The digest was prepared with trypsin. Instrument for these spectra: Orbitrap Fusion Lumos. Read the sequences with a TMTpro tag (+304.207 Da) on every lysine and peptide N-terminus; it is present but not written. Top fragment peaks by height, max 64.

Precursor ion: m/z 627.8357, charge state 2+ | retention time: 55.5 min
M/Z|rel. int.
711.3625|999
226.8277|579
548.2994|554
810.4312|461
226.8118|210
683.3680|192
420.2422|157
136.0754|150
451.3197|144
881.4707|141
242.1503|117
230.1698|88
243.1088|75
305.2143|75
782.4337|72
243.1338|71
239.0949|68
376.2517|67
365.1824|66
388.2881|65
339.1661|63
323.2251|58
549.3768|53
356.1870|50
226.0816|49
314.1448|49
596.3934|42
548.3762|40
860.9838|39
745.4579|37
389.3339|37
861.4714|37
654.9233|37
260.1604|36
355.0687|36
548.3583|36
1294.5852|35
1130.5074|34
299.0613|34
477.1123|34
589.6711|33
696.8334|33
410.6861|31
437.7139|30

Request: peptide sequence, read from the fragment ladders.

The precursor ion (m/z 627.8357, charge 2+) has a neutral mass of 1253.657 Da.

b-ion series, N-terminus onward, starting at 1.007 (a proton):
b1 420.2422: +419.2349 = D with the terminal +304.21
b2 548.2994: +128.0572 = Q
b3 711.3625: +163.0631 = Y
b4 810.4312: +99.0687 = V
b5 881.4707: +71.0395 = A
What remains between the final b ion and the whole peptide (MH+, less water)? 355.18 = residues not identified by this step

Partial sequence: DQYVA<355.18>.

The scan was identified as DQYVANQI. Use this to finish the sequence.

NQI weighs 355.186, for the gap of 355.18.
Peptide mass: 1253.658 Da (calculated).

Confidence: 0.99
Fragment ions: 260.1604 (y2 +QI) | 420.2422 (b1 +D) | 548.2994 (b2 +Q) | 711.3625 (b3 +Y) | 810.4312 (b4 +V) | 881.4707 (b5 +A) | 242.1503 (y2-H2O) | 243.1338 (y2-NH3) | 683.3680 (a3) | 782.4337 (a4) | 243.1088 (internal NQ) | 314.1448 (internal ANQ) | 136.0754 (imm. Y) | 305.2143 (cleaved tag)